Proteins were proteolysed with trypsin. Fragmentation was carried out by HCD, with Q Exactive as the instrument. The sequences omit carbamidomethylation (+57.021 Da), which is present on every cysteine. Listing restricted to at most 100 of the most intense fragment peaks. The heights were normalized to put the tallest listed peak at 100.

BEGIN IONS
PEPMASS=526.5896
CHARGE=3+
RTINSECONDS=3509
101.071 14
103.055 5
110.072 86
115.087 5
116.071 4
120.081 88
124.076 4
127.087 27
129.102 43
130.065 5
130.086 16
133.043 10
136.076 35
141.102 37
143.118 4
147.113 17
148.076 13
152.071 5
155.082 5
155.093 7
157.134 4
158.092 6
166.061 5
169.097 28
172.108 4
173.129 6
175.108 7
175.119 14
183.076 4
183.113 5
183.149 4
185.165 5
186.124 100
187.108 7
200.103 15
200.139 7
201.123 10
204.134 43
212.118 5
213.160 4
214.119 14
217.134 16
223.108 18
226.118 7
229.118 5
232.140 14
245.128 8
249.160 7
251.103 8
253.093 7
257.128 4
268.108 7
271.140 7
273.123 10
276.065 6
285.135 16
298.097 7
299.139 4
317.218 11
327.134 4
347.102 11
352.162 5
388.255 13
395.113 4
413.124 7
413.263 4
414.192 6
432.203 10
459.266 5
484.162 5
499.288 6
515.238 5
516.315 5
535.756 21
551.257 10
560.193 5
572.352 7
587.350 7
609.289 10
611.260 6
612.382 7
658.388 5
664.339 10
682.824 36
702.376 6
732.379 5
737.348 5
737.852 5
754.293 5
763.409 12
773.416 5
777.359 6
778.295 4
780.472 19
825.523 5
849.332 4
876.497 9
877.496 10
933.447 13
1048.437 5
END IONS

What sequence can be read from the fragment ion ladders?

The precursor at m/z 526.5896 with charge 3+ has a neutral mass of 1576.747 Da.

Take water plus a proton (19.018) as the start and read the y series from the C-terminus:
y1 147.113: +128.095 = K
y2 204.134: +57.021 = G
y3 317.218: +113.084 = L/I
y4 388.255: +71.037 = A
y5 516.315: +128.060 = Q
y6 587.350: +71.035 = A
y7 658.388: +71.038 = A
y8 773.416: +115.028 = D
y9 933.447: +160.031 = C(+57.02)
From the last y ion up to MH+: 644.31 = a gap of unknown composition

Partial sequence: (644.31 Da)CDAAQALGK. Each L may be isoleucine.

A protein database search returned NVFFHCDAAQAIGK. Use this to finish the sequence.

644.31: NVFFH, 644.307 by calculation
The whole peptide comes to 1576.746 Da, against 1576.747 measured.

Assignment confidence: 99%
What each peak is:
mz,ion
147.113,y1
204.134,y2
317.218,y3
388.255,y4
516.315,y5
587.350,y6
658.388,y7
773.416,y8
933.447,y9
535.756,y10 2+
609.289,y11 2+
682.824,y12 2+
214.119,b2
129.102,y1-H2O
130.086,y1-NH3
187.108,y2-NH3
499.288,y5-NH3
186.124,a2
172.108,int. AQ-CO
200.103,int. AQ
271.140,int. AAQ
276.065,int. CD
285.135,int. FH
298.097,int. HC
347.102,int. CDA
413.124,int. HCD
432.203,int. FFH
484.162,int. HCDA
560.193,int. FHCD
101.071,imm. Q
110.072,imm. H
120.081,imm. F
133.043,imm. C(cam)